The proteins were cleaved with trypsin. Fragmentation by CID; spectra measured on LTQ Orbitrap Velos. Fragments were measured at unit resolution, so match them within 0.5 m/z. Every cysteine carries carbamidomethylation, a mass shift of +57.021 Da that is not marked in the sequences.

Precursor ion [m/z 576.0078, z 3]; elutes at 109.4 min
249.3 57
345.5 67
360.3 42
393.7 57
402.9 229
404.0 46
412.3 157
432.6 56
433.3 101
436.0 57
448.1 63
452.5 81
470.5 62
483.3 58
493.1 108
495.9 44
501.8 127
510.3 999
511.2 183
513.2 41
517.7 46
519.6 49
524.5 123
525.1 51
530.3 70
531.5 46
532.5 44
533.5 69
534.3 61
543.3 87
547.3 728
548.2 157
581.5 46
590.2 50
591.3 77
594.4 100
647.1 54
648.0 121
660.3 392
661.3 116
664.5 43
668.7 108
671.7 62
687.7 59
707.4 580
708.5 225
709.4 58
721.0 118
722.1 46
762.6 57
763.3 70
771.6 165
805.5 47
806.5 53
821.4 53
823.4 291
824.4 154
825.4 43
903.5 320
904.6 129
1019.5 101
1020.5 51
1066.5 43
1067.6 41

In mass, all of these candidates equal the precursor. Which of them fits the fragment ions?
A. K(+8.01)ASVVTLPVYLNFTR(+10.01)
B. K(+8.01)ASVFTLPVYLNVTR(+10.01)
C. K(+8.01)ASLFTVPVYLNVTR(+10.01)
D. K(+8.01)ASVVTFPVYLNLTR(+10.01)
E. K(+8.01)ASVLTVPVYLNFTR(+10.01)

Answer: A

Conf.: near certain, 99%
Ions assigned:
  510.3 y8++
  547.3 y4
  707.4 b7
  660.3 y5
  903.5 b9
  823.4 y6
  402.9 b8++
  708.5 b7 13C
  771.6 b14++
  412.3 y6++
  548.2 y4 13C
  824.4 y6 13C
  904.6 b9 13C
  501.8 y8-NH3++ or y8-H2O++
  721.0 b13++
  661.3 y5 13C
  1019.5 y8
  433.3 y3
  594.4 b6
  452.5 b9++
  530.3 y4-NH3
  1020.5 y8 13C
  590.2 b11++
  805.5 y6-H2O